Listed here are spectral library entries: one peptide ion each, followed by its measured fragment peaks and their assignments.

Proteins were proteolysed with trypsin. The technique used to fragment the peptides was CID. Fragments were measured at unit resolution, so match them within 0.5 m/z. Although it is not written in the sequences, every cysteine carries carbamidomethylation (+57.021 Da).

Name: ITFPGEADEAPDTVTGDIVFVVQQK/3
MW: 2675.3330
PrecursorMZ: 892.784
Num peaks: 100
386.15 15
403.20 20 y3
437.19 12
502.24 20 y4
550.24 11
601.35 23 y5
686.53 16
713.17 11
713.84 15
737.91 65
748.49 40 y6
749.46 19 y6 13C
784.54 14
791.42 10
799.19 20
800.28 26
801.23 12
809.64 10
811.40 10
817.43 9
821.89 21
823.36 29 y15²⁺
826.60 14
831.25 10 b8
834.06 17
834.99 12
838.94 43
840.07 18
842.27 17
843.54 14
845.20 15
847.42 30 y7
848.35 17 y7 13C
850.84 17
851.99 12
853.95 14
856.80 18
857.62 45
858.48 27
859.51 26
860.40 31
864.14 15
865.51 16
866.47 14
867.32 11
868.43 15
869.80 14
873.55 18
874.49 33
875.48 39
877.75 11
878.46 11
879.63 28
880.46 25
881.23 14
883.89 24
898.41 16
901.70 15
915.55 19 b18²⁺
935.02 16
937.86 11
942.62 11
957.42 12
960.51 43 y8 or b9
961.57 22
965.00 52 b19²⁺
966.02 13
968.83 10
970.27 13
985.40 14
986.61 10
995.58 12
1016.23 10
1029.73 17
1030.66 11
1031.60 52 b10
1032.58 25 b10 13C
1038.68 41 b20²⁺
1039.50 10
1045.49 13
1060.41 10
1073.93 11
1076.52 20
1080.12 10
1088.25 92 b21²⁺
1089.09 17
1104.49 12
1112.24 10
1117.53 11
1123.31 16
1128.68 20 b11 or b22-H2O²⁺
1132.45 12 y10
1133.59 10 y10 13C
1137.77 100 b22²⁺
1158.12 12 y22²⁺
1233.56 22 y11
1235.60 12
1265.78 10 b24²⁺
1266.89 11
1344.62 10 b13
Conf.: 99%

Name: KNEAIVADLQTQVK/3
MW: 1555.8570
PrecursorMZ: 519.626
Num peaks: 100
220.96 3
228.07 5
246.16 4 y2
249.16 5
277.12 5
280.98 100
281.98 24
293.13 3
299.03 9
328.30 6
341.02 3
343.16 4
363.76 6
375.13 8
404.21 3
406.21 3
415.01 9
416.02 9 y7²⁺
418.03 6
418.81 6
421.34 8 b8²⁺
427.05 7
442.32 6
443.22 5
447.20 3
451.90 7
453.60 3
455.33 10
457.44 3
463.64 4
464.50 3
467.18 4
475.21 15 y4
476.26 3 y4 13C
477.76 18 b9²⁺
478.50 7
483.00 4
484.15 17
484.96 4
488.11 4
490.12 4
492.30 7
493.24 3
494.24 5
497.11 3
498.13 6
499.98 4
501.10 11 y9²⁺
501.97 22
503.08 100
504.07 38
507.77 23
508.86 7
510.04 26
510.91 31
512.13 4
513.55 17 p-H2O³⁺
541.92 11 b10²⁺
556.28 11 b5
557.24 3 b5 13C
583.84 6
585.26 3
586.33 3
592.08 4
592.92 7
603.33 16 y5
604.32 5 y5 13C
605.71 6
606.44 4
616.56 5
633.68 3
647.47 4
655.33 9 b6
656.42 11 b12²⁺
663.31 13
664.32 3
671.49 3
686.46 5
690.32 4
691.59 4
697.02 10 b13-H2O²⁺
706.00 32 b13²⁺
726.49 3 b7
743.36 3
744.44 8
745.42 8
761.42 21
762.32 4
766.43 3
768.39 3
779.40 8
810.39 14
811.40 7
826.39 3
831.44 7 y7
836.41 5
837.51 4
841.47 6 b8
842.43 3 b8 13C
902.49 4 y8
Conf.: 99%

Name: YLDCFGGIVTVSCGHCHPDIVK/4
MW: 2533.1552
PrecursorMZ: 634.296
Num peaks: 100
249.10 11 a2
276.96 4
385.95 7
403.98 9
432.13 10
433.03 3
449.39 3
459.88 3
460.93 4
462.09 4
490.41 3
503.94 10
513.28 8
519.33 5
525.29 3
531.88 10 y9²⁺
537.16 25 y14³⁺
538.03 3
539.81 4
552.10 7
552.97 4
564.03 6
571.27 3
576.92 4
589.16 4
591.10 4
594.01 3
598.58 15
599.52 9
604.08 9
604.95 5
605.81 4
606.92 4
608.05 8
609.35 7
611.85 11 y10²⁺
612.79 7
613.81 9
616.39 9
617.32 8
622.33 13
625.02 27
625.89 10
648.47 4
655.40 39 y11²⁺
656.28 7
661.48 4
662.20 5
676.36 5
682.36 3
705.03 28 y12²⁺
705.99 5
709.17 3
715.22 16 y19³⁺
719.42 3
724.68 5
725.49 7
726.23 3
729.05 10
729.91 6
730.98 9
732.05 3
742.17 3
746.36 4
747.39 8
748.20 10
753.42 100 y20³⁺
754.05 32
755.46 74 y13²⁺
756.61 17
757.72 3
791.21 8
791.90 7
796.00 5
797.21 4
800.56 3
803.58 4
805.01 34 y14²⁺
805.90 9
813.39 11 b7
814.38 4 b7 13C
837.52 5
850.50 4
857.58 8
858.50 13
862.95 5
864.01 11
865.12 4
866.11 4
878.17 3
890.18 5
908.23 7
909.12 6
918.58 12 y17²⁺
919.52 6
926.41 23 b8
927.32 8 b8 13C
992.15 13 y18²⁺
993.19 8
1025.41 5
Conf.: 99%